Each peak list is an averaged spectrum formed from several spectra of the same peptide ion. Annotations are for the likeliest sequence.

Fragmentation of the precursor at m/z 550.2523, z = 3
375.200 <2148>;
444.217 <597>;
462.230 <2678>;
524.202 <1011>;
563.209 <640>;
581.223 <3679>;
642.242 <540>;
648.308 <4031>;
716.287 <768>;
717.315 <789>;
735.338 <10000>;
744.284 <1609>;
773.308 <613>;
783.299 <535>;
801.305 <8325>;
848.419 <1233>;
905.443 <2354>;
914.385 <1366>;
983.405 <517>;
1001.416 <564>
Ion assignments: y3 at 375.200, y4 at 462.230, y5 at 648.308, y6 at 735.338, y7 at 848.419, y8 at 905.443, b5 at 524.202, b6 at 581.223, b7 at 744.284, b8 at 801.305, b9 at 914.385, b10 at 1001.416, y4-18 at 444.217, b6-18 at 563.209, b8-18 at 783.299, b10-18 at 983.405, a7 at 716.287, a8 at 773.308
Assignment: GHEAEGYGLSWSPMK (confidence 0.99)
PTMs: none
Elemental formula: C73H105N19O23S
Monoisotopic mass: 1647.7351 Da
Matched intensity: 97%
Backbone bonds with an ion: 8 of 14
Residues the ladder does not order: G1-E5, P13-K15

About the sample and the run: organism=Zea mays. Peptides were fragmented with CID.